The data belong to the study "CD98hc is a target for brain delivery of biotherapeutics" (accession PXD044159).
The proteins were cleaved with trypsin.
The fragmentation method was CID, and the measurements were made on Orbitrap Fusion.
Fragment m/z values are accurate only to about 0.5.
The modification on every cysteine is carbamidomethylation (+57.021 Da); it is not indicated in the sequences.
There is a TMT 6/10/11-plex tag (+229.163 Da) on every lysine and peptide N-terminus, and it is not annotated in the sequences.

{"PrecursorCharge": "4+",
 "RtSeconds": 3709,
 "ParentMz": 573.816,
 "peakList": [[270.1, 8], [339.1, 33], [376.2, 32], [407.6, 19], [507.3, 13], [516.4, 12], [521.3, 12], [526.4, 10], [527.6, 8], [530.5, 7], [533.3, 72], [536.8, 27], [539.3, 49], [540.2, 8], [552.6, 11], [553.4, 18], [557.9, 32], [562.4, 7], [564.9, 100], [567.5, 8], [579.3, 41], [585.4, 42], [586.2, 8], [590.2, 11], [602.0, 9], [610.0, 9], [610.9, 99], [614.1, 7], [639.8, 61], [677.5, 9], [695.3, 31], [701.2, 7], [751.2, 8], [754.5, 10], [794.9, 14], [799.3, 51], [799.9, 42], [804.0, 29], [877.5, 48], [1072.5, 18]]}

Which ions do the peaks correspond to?
376.2 y1 +K; 539.3 y2 +Y; 270.1 y2(2+); 1072.5 y7; 536.8 y7(2+); 751.2 y9(2+) +AK; 799.3 y10(2+) +P; 533.3 y10(3+); 562.4 y11(3+) +S; 695.3 b4; 610.9 b7(2+) +PAK; 804.0 b11(2+); 877.5 b12(2+) +F; 590.2 b3-18; 602.0 b7-18(2+); 794.9 b11-18(2+); 521.3 b2 or y2-18; 540.2 y2 iso1

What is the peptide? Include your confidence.
1. YQSSPAKPDSSFYK (99%)

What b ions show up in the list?
b4, b7, b11 and b12.